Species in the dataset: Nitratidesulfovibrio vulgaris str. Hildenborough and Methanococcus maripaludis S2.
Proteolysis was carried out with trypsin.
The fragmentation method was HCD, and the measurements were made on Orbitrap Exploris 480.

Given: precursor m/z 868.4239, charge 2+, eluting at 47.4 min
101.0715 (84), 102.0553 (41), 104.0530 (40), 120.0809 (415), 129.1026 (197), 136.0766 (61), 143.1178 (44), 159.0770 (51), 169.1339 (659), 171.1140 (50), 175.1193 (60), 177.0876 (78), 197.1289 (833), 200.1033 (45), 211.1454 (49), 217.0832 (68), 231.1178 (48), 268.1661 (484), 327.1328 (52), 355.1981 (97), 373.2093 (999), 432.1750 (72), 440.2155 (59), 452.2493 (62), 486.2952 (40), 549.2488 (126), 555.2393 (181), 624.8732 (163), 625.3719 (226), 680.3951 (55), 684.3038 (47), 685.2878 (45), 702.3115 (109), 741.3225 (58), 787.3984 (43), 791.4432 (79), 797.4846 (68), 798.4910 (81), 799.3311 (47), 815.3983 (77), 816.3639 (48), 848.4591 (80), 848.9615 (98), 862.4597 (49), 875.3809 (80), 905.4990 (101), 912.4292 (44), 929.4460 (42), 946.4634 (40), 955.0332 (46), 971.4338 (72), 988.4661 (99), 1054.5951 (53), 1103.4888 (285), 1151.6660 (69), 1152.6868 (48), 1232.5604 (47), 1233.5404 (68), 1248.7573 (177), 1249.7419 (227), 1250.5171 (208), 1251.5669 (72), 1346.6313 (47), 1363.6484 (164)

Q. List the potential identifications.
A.
  MVGFNPDNIDFIPVAS (confidence 0.99)

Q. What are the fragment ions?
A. 104.0530 M immonium, 120.0809 F immonium, 159.0770 y2-18, 177.0876 y2, 231.1178 b2, 268.1661 PVA internal, 327.1328 NPD internal, 355.1981 y4-18, 373.2093 y4, 440.2155 PDNI internal, 486.2952 y5, 549.2488 b5, 702.3115 PDNIDF internal, 875.3809 b8, 971.4338 b9-17, 988.4661 b9, 1103.4888 b10, 1232.5604 b11-18, 1233.5404 b11-17, 1346.6313 b12-17, 1363.6484 b12

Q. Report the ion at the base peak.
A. That's y4 at m/z 373.2093, in other words the last 4 residues (PVAS), charge 1+.

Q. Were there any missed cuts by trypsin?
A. None.

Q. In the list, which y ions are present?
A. y2, y4 and y5.